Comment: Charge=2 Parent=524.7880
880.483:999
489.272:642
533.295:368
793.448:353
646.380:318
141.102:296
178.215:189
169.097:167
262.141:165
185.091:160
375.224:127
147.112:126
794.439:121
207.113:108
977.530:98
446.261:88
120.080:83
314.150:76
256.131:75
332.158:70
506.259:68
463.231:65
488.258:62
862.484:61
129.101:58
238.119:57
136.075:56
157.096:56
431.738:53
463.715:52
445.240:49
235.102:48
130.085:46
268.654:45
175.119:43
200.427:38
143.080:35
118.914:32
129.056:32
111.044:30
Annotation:
- y1 +K, 147.11
- y2 +D, 262.14
- y3 +L, 375.22
- y4 +A, 446.26
- y5 +S, 533.30
- y6 +L, 646.38
- y7 +F, 793.45
- y8 +S, 880.48
- y9 +P, 977.53
- y9++, 489.27
- b2 +AP, 169.10
- b3 +S, 256.13
- y1-H2O, 129.10
- y1-NH3, 130.09
- y8-H2O, 862.48
- y8-H2O++, 431.74
- b3-H2O, 238.12
- a2, 141.10
- internal-PS-CO, 157.10
- internal-PS, 185.09
- immonium F, 120.08
Peptide candidates: {"APSFLSALDK": "confident"}
Mods: none | Theoretical neutral mass: 1047.5601 Da | Error: +1.3 ppm | Bonds covered: 9 of 9 | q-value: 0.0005

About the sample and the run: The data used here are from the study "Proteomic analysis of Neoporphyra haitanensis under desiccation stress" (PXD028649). Source organism: Pyropia haitanensis. The sample: material: thalli; treatment: desiccation to 5% relative water content. The digestion used trypsin. Instrument: Orbitrap Fusion Lumos; fragmentation: HCD.